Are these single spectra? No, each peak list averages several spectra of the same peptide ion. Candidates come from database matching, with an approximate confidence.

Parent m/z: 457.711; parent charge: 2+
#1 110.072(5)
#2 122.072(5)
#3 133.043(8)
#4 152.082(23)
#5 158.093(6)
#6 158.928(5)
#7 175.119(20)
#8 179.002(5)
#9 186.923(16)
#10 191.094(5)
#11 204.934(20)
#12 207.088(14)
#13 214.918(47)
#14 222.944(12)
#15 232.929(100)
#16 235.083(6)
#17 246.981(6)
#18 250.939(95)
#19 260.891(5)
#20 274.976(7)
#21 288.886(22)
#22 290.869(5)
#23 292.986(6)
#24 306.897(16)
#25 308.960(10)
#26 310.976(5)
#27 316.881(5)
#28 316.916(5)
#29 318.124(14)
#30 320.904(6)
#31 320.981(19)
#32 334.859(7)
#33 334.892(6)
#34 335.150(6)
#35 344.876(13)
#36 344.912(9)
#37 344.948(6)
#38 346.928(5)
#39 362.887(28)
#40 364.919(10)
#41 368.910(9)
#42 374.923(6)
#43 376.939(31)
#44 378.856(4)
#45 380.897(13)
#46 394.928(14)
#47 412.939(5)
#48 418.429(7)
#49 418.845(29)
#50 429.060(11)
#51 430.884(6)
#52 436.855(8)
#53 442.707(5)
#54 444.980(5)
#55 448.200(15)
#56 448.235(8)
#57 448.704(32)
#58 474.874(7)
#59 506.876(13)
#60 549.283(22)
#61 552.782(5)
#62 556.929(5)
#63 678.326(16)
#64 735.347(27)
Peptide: (+42.01)-HGETLC(+57.02)R
Match confidence: 0.99
Modifications: acetylation on the N-terminus and carbamidomethylation on C6
Molecular formula: C36H59N13O13S
Calculated monoisotopic mass: 913.4076 Da
Share of listed intensity explained: 21%
Order not shown by the fragments: none
Peak labels:
y1: 175.119
y2: 335.150
y3: 448.235
y4: 549.283
y5: 678.326
y6: 735.347
y1-NH3: 158.093
y2-NH3: 318.124
a1: 152.082
p-H2O 2+: 448.704
immonium H: 110.072
immonium C(cam): 133.043

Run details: Sample origin: Homo sapiens. MS2 fragmentation method: HCD.